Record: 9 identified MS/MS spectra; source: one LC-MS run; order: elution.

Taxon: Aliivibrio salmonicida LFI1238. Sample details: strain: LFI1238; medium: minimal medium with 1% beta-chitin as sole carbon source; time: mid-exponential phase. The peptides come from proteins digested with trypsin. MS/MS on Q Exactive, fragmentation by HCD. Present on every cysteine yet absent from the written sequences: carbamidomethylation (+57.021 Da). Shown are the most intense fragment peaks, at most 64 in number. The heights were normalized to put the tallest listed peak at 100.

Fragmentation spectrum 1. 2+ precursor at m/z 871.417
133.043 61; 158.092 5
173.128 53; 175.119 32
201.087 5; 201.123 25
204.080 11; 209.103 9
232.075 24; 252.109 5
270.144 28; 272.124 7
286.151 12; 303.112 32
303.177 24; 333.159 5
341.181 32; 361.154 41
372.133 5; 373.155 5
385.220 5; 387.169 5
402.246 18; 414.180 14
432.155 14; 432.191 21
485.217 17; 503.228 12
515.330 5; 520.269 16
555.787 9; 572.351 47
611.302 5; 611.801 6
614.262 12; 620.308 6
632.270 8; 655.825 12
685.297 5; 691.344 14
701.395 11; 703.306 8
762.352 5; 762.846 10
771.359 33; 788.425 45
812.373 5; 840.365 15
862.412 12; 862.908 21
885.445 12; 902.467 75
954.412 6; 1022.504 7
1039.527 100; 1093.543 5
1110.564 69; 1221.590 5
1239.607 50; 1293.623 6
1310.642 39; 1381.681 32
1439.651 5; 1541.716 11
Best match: SLCAAEAHNSEGLVQR [secure]
Explained intensity: 94% | Bonds covered: 14 of 15 | Observed mass: 1740.819 Da
What each peak is:
133.043 61 imm C(cam); 158.092 5 y1-NH3
173.128 53 a2; 175.119 32 y1
201.087 5 int AE; 201.123 25 b2
204.080 11 int CA-CO; 209.103 9 int AH
232.075 24 int CA; 252.109 5 int HN
270.144 28 none; 272.124 7 int AAE
286.151 12 y2-NH3; 303.112 32 int CAA
303.177 24 y2; 333.159 5 a3
341.181 32 none; 361.154 41 b3
372.133 5 none; 373.155 5 none
385.220 5 y3-NH3; 387.169 5 none
402.246 18 y3; 414.180 14 b4-H2O
432.155 14 int CAAE; 432.191 21 b4
485.217 17 b5-H2O; 503.228 12 b5
515.330 5 y4; 520.269 16 y9++
555.787 9 y10++; 572.351 47 y5
611.302 5 y11-H2O++; 611.801 6 y11-H2O++ M+1
614.262 12 b12++; 620.308 6 y11++
632.270 8 b6; 655.825 12 y12++
685.297 5 b7-H2O; 691.344 14 y13++
701.395 11 y6; 703.306 8 b7
762.352 5 y14-H2O++; 762.846 10 y14-NH3++
771.359 33 y14++; 788.425 45 y7
812.373 5 a8; 840.365 15 b8
862.412 12 p-H2O++; 862.908 21 p-NH3++
885.445 12 y8-NH3; 902.467 75 y8
954.412 6 b9; 1022.504 7 y9-NH3
1039.527 100 y9; 1093.543 5 y10-NH3
1110.564 69 y10; 1221.590 5 y11-H2O
1239.607 50 y11; 1293.623 6 y12-NH3
1310.642 39 y12; 1381.681 32 y13
1439.651 5 b14; 1541.716 11 y14

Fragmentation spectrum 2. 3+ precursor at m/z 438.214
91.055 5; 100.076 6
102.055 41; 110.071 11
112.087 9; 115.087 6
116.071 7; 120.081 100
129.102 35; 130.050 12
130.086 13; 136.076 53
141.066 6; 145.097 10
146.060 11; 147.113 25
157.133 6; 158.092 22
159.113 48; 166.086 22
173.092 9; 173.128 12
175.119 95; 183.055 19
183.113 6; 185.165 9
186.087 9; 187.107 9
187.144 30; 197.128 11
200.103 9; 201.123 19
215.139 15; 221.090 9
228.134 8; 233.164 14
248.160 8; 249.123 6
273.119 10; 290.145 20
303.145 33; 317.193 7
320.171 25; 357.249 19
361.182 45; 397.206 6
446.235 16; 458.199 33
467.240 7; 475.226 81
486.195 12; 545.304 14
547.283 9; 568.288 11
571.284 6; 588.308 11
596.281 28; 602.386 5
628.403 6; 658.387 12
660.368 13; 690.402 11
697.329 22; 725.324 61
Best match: YRFEELNADR [secure]
Explained intensity: 57% | Bonds covered: 8 of 9 | Observed mass: 1311.620 Da
What each peak is:
91.055 5 none; 100.076 6 none
102.055 41 imm E; 110.071 11 none
112.087 9 imm R-NH3; 115.087 6 none
116.071 7 none; 120.081 100 imm F
129.102 35 none; 130.050 12 none
130.086 13 none; 136.076 53 imm Y
141.066 6 none; 145.097 10 none
146.060 11 none; 147.113 25 none
157.133 6 none; 158.092 22 y1-NH3
159.113 48 none; 166.086 22 none
173.092 9 none; 173.128 12 none
175.119 95 y1; 183.055 19 none
183.113 6 none; 185.165 9 none
186.087 9 int NA; 187.107 9 none
187.144 30 none; 197.128 11 none
200.103 9 none; 201.123 19 none
215.139 15 none; 221.090 9 none
228.134 8 int LN; 233.164 14 none
248.160 8 none; 249.123 6 none
273.119 10 y2-NH3; 290.145 20 y2
303.145 33 b2-NH3; 317.193 7 none
320.171 25 b2; 357.249 19 none
361.182 45 y3; 397.206 6 none
446.235 16 none; 458.199 33 y4-NH3
467.240 7 b3; 475.226 81 y4
486.195 12 none; 545.304 14 none
547.283 9 none; 568.288 11 a4
571.284 6 y5-NH3; 588.308 11 y5
596.281 28 b4; 602.386 5 none
628.403 6 none; 658.387 12 none
660.368 13 none; 690.402 11 none
697.329 22 a5; 725.324 61 b5

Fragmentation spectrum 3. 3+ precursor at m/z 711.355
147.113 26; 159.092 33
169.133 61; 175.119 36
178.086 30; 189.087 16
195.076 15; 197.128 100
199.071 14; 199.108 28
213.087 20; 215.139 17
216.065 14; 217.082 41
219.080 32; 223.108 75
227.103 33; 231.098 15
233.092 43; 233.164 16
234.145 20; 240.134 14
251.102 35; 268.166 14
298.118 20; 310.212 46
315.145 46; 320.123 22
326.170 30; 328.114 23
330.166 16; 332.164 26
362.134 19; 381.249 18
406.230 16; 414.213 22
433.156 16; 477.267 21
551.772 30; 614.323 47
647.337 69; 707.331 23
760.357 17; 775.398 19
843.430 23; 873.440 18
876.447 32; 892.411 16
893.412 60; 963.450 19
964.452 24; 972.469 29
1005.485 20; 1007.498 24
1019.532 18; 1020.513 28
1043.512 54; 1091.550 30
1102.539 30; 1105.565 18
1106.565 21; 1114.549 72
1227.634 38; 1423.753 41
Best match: YSETDLPVLAAETQHATASK [secure]
Explained intensity: 36% | Bonds covered: 12 of 19 | Observed mass: 2131.043 Da
What each peak is:
147.113 26 y1; 159.092 33 none
169.133 61 none; 175.119 36 none
178.086 30 none; 189.087 16 none
195.076 15 none; 197.128 100 none
199.071 14 none; 199.108 28 none
213.087 20 none; 215.139 17 none
216.065 14 none; 217.082 41 none
219.080 32 none; 223.108 75 a2
227.103 33 none; 231.098 15 none
233.092 43 b2-H2O; 233.164 16 none
234.145 20 y2; 240.134 14 none
251.102 35 b2; 268.166 14 none
298.118 20 none; 310.212 46 int LPV
315.145 46 none; 320.123 22 none
326.170 30 int DLP; 328.114 23 none
330.166 16 int TDL; 332.164 26 none
362.134 19 b3-H2O; 381.249 18 int PVLA
406.230 16 y4; 414.213 22 none
433.156 16 int SETD; 477.267 21 y5
551.772 30 none; 614.323 47 y6
647.337 69 none; 707.331 23 none
760.357 17 none; 775.398 19 none
843.430 23 y8; 873.440 18 none
876.447 32 none; 892.411 16 none
893.412 60 none; 963.450 19 none
964.452 24 none; 972.469 29 y9
1005.485 20 none; 1007.498 24 none
1019.532 18 none; 1020.513 28 none
1043.512 54 y10; 1091.550 30 none
1102.539 30 none; 1105.565 18 none
1106.565 21 none; 1114.549 72 y11
1227.634 38 y12; 1423.753 41 y14

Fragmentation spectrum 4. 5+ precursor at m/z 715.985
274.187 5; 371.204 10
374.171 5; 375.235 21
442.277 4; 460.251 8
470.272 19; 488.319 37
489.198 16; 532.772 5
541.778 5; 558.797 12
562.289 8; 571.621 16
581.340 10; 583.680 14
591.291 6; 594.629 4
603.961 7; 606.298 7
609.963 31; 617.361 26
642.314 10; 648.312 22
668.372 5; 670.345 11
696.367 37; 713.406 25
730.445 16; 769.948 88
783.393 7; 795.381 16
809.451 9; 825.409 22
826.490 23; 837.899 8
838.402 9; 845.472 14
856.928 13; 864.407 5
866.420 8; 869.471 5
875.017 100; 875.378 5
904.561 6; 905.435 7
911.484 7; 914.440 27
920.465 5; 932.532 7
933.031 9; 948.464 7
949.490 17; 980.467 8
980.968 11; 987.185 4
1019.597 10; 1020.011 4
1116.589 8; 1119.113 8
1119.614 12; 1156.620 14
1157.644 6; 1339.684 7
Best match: DVRVPEEKEEKPEFDPILLRPVDDLELTVR [secure]
Explained intensity: 77% | Bonds covered: 20 of 29 | Observed mass: 3574.889 Da
What each peak is:
274.187 5 y2; 371.204 10 b3
374.171 5 int PEF; 375.235 21 y3
442.277 4 a4; 460.251 8 none
470.272 19 b4; 488.319 37 y4
489.198 16 int PEFD; 532.772 5 b9-H2O++
541.778 5 b9++; 558.797 12 none
562.289 8 none; 571.621 16 b14+++
581.340 10 none; 583.680 14 y15+++
591.291 6 none; 594.629 4 none
603.961 7 none; 606.298 7 b10++
609.963 31 b15+++; 617.361 26 y5
642.314 10 b16+++; 648.312 22 none
668.372 5 a6; 670.345 11 b11++
696.367 37 b6; 713.406 25 y12++
730.445 16 y6; 769.948 88 y13++
783.393 7 b13++; 795.381 16 none
809.451 9 none; 825.409 22 b7
826.490 23 y14++; 837.899 8 none
838.402 9 none; 845.472 14 y7
856.928 13 b14++; 864.407 5 none
866.420 8 none; 869.471 5 none
875.017 100 y15++; 875.378 5 none
904.561 6 none; 905.435 7 b15-H2O++
911.484 7 none; 914.440 27 b15++
920.465 5 none; 932.532 7 y16++
933.031 9 y16++ M+1; 948.464 7 none
949.490 17 b24+++; 980.467 8 none
980.968 11 none; 987.185 4 b25+++
1019.597 10 none; 1020.011 4 none
1116.589 8 none; 1119.113 8 y19++
1119.614 12 y19++ M+1; 1156.620 14 y10
1157.644 6 none; 1339.684 7 b11
Likely also present: SVGIDPEKYSGFAFGMGVER (3+, m/z 716.01): y4 460.25, y5 591.29, y6 648.31, y7 795.38, y8 866.42

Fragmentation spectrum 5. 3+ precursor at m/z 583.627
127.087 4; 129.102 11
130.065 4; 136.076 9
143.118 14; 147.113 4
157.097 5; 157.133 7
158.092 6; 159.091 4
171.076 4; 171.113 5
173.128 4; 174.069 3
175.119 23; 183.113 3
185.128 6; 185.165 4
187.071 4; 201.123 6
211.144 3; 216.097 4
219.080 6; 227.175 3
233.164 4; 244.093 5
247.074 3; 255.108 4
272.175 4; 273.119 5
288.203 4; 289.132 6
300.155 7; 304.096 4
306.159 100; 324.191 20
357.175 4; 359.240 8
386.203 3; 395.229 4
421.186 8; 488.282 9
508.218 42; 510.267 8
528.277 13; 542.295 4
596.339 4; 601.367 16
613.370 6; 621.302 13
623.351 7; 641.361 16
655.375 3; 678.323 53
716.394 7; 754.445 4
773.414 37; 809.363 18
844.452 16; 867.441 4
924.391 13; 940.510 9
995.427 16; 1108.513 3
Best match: VGVGSQILADMGISDMR [secure]
Explained intensity: 71% | Bonds covered: 12 of 16 | Observed mass: 1747.859 Da
What each peak is:
127.087 4 none; 129.102 11 a2
130.065 4 none; 136.076 9 none
143.118 14 int GI-CO; 147.113 4 none
157.097 5 b2; 157.133 7 int LA-CO
158.092 6 y1-NH3; 159.091 4 none
171.076 4 none; 171.113 5 int GI
173.128 4 int IS-CO; 174.069 3 none
175.119 23 y1; 183.113 3 int IS-H2O
185.128 6 int LA; 185.165 4 none
187.071 4 int AD; 201.123 6 int IS
211.144 3 none; 216.097 4 int SQ
219.080 6 int DM-CO; 227.175 3 int IL
233.164 4 none; 244.093 5 none
247.074 3 int DM; 255.108 4 int GSQ-H2O
272.175 4 none; 273.119 5 int GSQ
288.203 4 none; 289.132 6 y2-NH3
300.155 7 int LAD; 304.096 4 int DMG
306.159 100 y2; 324.191 20 none
357.175 4 none; 359.240 8 none
386.203 3 int GSQI; 395.229 4 none
421.186 8 y3; 488.282 9 none
508.218 42 y4; 510.267 8 b6-H2O
528.277 13 b6; 542.295 4 none
596.339 4 none; 601.367 16 none
613.370 6 a7; 621.302 13 y5
623.351 7 b7-H2O; 641.361 16 b7
655.375 3 none; 678.323 53 y6
716.394 7 none; 754.445 4 b8
773.414 37 none; 809.363 18 y7
844.452 16 none; 867.441 4 none
924.391 13 y8; 940.510 9 b10
995.427 16 y9; 1108.513 3 y10

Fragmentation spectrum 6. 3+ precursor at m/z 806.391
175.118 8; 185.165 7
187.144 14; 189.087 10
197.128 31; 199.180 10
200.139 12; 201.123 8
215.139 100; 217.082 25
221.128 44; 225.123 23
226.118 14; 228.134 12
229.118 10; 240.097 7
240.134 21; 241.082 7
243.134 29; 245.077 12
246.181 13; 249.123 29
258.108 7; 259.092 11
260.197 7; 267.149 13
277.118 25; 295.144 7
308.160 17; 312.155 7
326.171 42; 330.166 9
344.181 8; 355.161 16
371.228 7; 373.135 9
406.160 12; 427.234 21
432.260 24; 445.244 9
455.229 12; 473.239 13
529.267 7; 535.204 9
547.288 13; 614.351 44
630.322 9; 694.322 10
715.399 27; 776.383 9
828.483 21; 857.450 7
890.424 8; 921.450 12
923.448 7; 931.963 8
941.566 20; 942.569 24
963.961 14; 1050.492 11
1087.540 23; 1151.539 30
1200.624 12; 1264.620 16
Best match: ELTFFEEEKITENLM(+15.99)DWVK [secure]
Explained intensity: 43% | Bonds covered: 12 of 18 | Observed mass: 2416.151 Da
What each peak is:
175.118 8 none; 185.165 7 none
187.144 14 none; 189.087 10 none
197.128 31 none; 199.180 10 none
200.139 12 none; 201.123 8 none
215.139 100 a2; 217.082 25 none
221.128 44 none; 225.123 23 b2-H2O
226.118 14 none; 228.134 12 none
229.118 10 none; 240.097 7 none
240.134 21 none; 241.082 7 none
243.134 29 b2; 245.077 12 none
246.181 13 y2; 249.123 29 none
258.108 7 none; 259.092 11 none
260.197 7 none; 267.149 13 none
277.118 25 none; 295.144 7 none
308.160 17 none; 312.155 7 none
326.171 42 b3-H2O; 330.166 9 none
344.181 8 b3; 355.161 16 none
371.228 7 int EKI; 373.135 9 none
406.160 12 int FEE; 427.234 21 none
432.260 24 y3; 445.244 9 none
455.229 12 none; 473.239 13 b4-H2O
529.267 7 none; 535.204 9 int FEEE
547.288 13 y4; 614.351 44 none
630.322 9 y5-CH4SO; 694.322 10 y5
715.399 27 none; 776.383 9 none
828.483 21 none; 857.450 7 y7-CH4SO
890.424 8 y14++; 921.450 12 y7
923.448 7 none; 931.963 8 y15-CH4SO++
941.566 20 none; 942.569 24 none
963.961 14 y15++; 1050.492 11 y8
1087.540 23 y9-CH4SO; 1151.539 30 y9
1200.624 12 y10-CH4SO; 1264.620 16 y10

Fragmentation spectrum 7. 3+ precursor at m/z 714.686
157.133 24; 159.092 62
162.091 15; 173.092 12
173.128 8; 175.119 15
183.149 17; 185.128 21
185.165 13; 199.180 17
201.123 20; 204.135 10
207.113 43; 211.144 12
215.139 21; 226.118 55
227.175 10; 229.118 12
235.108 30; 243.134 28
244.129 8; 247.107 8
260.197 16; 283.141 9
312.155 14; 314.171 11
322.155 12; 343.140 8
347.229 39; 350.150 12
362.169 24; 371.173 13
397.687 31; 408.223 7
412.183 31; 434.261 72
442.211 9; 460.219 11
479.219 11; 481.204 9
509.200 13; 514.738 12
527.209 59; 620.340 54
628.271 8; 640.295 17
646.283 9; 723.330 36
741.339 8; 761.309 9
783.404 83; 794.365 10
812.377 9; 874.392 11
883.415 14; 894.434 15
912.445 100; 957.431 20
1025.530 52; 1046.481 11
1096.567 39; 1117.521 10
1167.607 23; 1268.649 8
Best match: FSPQGEDLTAAIEYWSSLK [secure]
Explained intensity: 76% | Bonds covered: 14 of 18 | Observed mass: 2141.036 Da
What each peak is:
157.133 24 int AI-CO; 159.092 62 imm W
162.091 15 none; 173.092 12 int TA
173.128 8 int SL-CO; 175.119 15 none
183.149 17 none; 185.128 21 int AI
185.165 13 none; 199.180 17 none
201.123 20 int SL; 204.135 10 none
207.113 43 a2; 211.144 12 none
215.139 21 int LT; 226.118 55 int PQ
227.175 10 none; 229.118 12 int DL
235.108 30 b2; 243.134 28 int IE
244.129 8 int TAA; 247.107 8 none
260.197 16 y2; 283.141 9 int PQG
312.155 14 none; 314.171 11 int AIE
322.155 12 int YW-CO; 343.140 8 none
347.229 39 y3; 350.150 12 int YW
362.169 24 none; 371.173 13 none
397.687 31 none; 408.223 7 none
412.183 31 int PQGE; 434.261 72 y4
442.211 9 b4-H2O; 460.219 11 b4
479.219 11 none; 481.204 9 none
509.200 13 none; 514.738 12 none
527.209 59 int PQGED; 620.340 54 y5
628.271 8 b6-H2O; 640.295 17 int PQGEDL
646.283 9 b6; 723.330 36 none
741.339 8 none; 761.309 9 b7
783.404 83 y6; 794.365 10 none
812.377 9 none; 874.392 11 b8
883.415 14 none; 894.434 15 y7-H2O
912.445 100 y7; 957.431 20 b9-H2O
1025.530 52 y8; 1046.481 11 b10
1096.567 39 y9; 1117.521 10 b11
1167.607 23 y10; 1268.649 8 y11

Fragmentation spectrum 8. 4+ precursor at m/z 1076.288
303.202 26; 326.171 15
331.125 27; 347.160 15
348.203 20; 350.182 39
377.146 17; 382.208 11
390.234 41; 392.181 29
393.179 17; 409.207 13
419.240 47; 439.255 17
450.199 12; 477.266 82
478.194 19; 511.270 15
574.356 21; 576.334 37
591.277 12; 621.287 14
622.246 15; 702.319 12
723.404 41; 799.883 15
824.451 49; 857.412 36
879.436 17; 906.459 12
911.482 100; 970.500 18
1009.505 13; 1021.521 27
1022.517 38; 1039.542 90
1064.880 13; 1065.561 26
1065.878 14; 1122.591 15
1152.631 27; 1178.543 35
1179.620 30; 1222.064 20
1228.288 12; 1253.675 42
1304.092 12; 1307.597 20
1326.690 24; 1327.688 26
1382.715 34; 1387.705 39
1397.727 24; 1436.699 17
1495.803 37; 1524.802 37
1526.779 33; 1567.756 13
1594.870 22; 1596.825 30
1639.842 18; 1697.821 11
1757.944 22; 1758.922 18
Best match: DIYQTNDFIPLHAPTFDGNEQKYVLETIQSTFVSSVGK [probable]
Explained intensity: 57% | Bonds covered: 18 of 37 | Observed mass: 4301.123 Da
What each peak is:
303.202 26 y3; 326.171 15 none
331.125 27 int TND; 347.160 15 none
348.203 20 int PLH; 350.182 39 none
377.146 17 int NDF; 382.208 11 none
390.234 41 y4; 392.181 29 b3
393.179 17 int YQT; 409.207 13 none
419.240 47 int PLHA; 439.255 17 none
450.199 12 none; 477.266 82 y5
478.194 19 int TNDF; 511.270 15 y10-H2O++
574.356 21 none; 576.334 37 y6
591.277 12 none; 621.287 14 b5
622.246 15 none; 702.319 12 none
723.404 41 y7; 799.883 15 none
824.451 49 y8; 857.412 36 none
879.436 17 none; 906.459 12 none
911.482 100 y9; 970.500 18 none
1009.505 13 none; 1021.521 27 none
1022.517 38 y10-NH3; 1039.542 90 y10
1064.880 13 y29+++; 1065.561 26 none
1065.878 14 none; 1122.591 15 none
1152.631 27 y11; 1178.543 35 none
1179.620 30 none; 1222.064 20 none
1228.288 12 none; 1253.675 42 y12
1304.092 12 none; 1307.597 20 none
1326.690 24 none; 1327.688 26 none
1382.715 34 y13; 1387.705 39 y25++
1397.727 24 none; 1436.699 17 none
1495.803 37 y14; 1524.802 37 none
1526.779 33 none; 1567.756 13 none
1594.870 22 y15; 1596.825 30 y29++
1639.842 18 none; 1697.821 11 none
1757.944 22 y16; 1758.922 18 none

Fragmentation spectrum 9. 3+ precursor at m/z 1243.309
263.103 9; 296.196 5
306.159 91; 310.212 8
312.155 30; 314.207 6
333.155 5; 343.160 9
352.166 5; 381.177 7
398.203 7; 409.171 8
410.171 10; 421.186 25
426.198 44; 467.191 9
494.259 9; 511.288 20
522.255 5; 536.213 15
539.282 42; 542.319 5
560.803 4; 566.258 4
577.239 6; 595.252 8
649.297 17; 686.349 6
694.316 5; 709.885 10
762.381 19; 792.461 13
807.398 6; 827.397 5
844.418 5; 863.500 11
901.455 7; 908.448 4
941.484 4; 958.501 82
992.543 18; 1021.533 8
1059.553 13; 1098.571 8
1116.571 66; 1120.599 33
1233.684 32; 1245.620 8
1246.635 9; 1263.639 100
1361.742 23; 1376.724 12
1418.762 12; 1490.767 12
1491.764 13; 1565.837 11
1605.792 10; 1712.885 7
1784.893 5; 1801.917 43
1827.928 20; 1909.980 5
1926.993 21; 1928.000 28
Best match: VLTIDLHAEQIQGFFDVPVDNIFGTPVLLDDMR [secure]
Explained intensity: 90% | Bonds covered: 25 of 32 | Observed mass: 3726.905 Da
What each peak is:
263.103 9 int FD; 296.196 5 b3-H2O
306.159 91 y2; 310.212 8 int PVL
312.155 30 int DVP; 314.207 6 b3
333.155 5 int QGF; 343.160 9 int DNI
352.166 5 int GFF; 381.177 7 none
398.203 7 none; 409.171 8 none
410.171 10 int FFD; 421.186 25 y3
426.198 44 int PVDN; 467.191 9 int GFFD
494.259 9 none; 511.288 20 none
522.255 5 none; 536.213 15 y4
539.282 42 int PVDNI; 542.319 5 b5
560.803 4 b10++; 566.258 4 none
577.239 6 none; 595.252 8 none
649.297 17 y5; 686.349 6 int PVDNIF
694.316 5 none; 709.885 10 b13++
762.381 19 y6; 792.461 13 b7
807.398 6 none; 827.397 5 none
844.418 5 y7-NH3; 863.500 11 b8
901.455 7 y16++; 908.448 4 none
941.484 4 y8-NH3; 958.501 82 y8
992.543 18 b9; 1021.533 8 none
1059.553 13 y9; 1098.571 8 y10-H2O
1116.571 66 y10; 1120.599 33 b10
1233.684 32 b11; 1245.620 8 y11-H2O
1246.635 9 none; 1263.639 100 y11
1361.742 23 b12; 1376.724 12 y12
1418.762 12 b13; 1490.767 12 y13
1491.764 13 y13 M+1; 1565.837 11 b14
1605.792 10 y14; 1712.885 7 b15
1784.893 5 y16-NH3; 1801.917 43 y16
1827.928 20 b16; 1909.980 5 b17-NH3
1926.993 21 b17; 1928.000 28 b17 M+1